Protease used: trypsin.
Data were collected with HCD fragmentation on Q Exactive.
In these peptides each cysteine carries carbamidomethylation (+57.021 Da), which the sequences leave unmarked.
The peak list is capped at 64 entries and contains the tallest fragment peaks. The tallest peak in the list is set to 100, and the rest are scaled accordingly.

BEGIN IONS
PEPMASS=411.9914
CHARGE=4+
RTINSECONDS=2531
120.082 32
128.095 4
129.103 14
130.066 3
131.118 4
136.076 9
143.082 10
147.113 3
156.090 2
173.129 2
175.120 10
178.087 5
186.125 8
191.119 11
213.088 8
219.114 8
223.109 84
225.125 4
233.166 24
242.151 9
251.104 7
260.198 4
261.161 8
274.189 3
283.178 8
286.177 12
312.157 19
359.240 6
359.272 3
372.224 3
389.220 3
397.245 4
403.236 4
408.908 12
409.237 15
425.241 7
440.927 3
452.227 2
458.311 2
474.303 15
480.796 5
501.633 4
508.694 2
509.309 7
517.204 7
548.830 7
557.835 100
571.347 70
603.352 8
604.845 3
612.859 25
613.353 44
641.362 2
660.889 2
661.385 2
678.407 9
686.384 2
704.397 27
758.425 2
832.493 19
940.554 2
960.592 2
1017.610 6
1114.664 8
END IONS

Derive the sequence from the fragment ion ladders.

The precursor at m/z 411.9914 with charge 4+ has a neutral mass of 1643.936 Da.

y series, C-terminal residue first, counted from water plus a proton (19.018):
y1 175.120: +156.102 = R
y2 274.189: +99.069 = V
y4 474.303: +200.114 = a mass that would fit L/I + S, or T + V
y5 603.352: +129.049 = E
y6 704.397: +101.045 = T
y7 832.493: +128.096 = K
y8 960.592: +128.099 = K
y9 1017.610: +57.018 = G
y10 1114.664: +97.054 = P
MH+ minus the last y ion: 530.28 = a stretch of undetermined residues

b ions: N-terminus first, starting mass one proton (1.007):
b2 143.082: +142.075 = a mass that would fit A + A
b4 403.236: +260.154 = a mass that would fit F + L/I

Given the precursor mass, the b ion at 403.236 and the y ion at 1114.664 break bonds that are 128.05 apart: Q

Putting the steps together: <gap 142.075><gap 260.154>QPGKKTE<gap 200.114>VR. This is not a full sequence.

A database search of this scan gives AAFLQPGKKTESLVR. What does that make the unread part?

- AA: calculated 142.074, observed 142.075
- FL: calculated 260.152, observed 260.154
- SL: calculated 200.116, observed 200.114
The whole peptide comes to 1643.936 Da, against 1643.936 measured.

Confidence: 99%
Peaks accounted for: imm. F 120.08; b(2) 143.08; y(1) 175.12; int(GK) 186.13; int(AF-CO) 191.12; int(AF) 219.11; int(FL-CO) 233.17; int(LQ) 242.15; int(FL) 261.16; y(2) 274.19; int(PGK) 283.18; y(10) 3+ 372.22; int(FLQ) 389.22; b(4) 403.24; y(4) 474.30; y(8) 2+ 480.80; y(13) 3+ 501.63; y(9) 2+ 509.31; y(10)-H2O 2+ 548.83; y(10) 2+ 557.84; y(5) 603.35; y(11)-H2O 2+ 612.86; y(11)-NH3 2+ 613.35; int(PGKKTE) 641.36; y(12) 2+ 678.41; b(13) 2+ 686.38; y(6) 704.40; y(7) 832.49; y(8) 960.59; y(9) 1017.61; y(10) 1114.66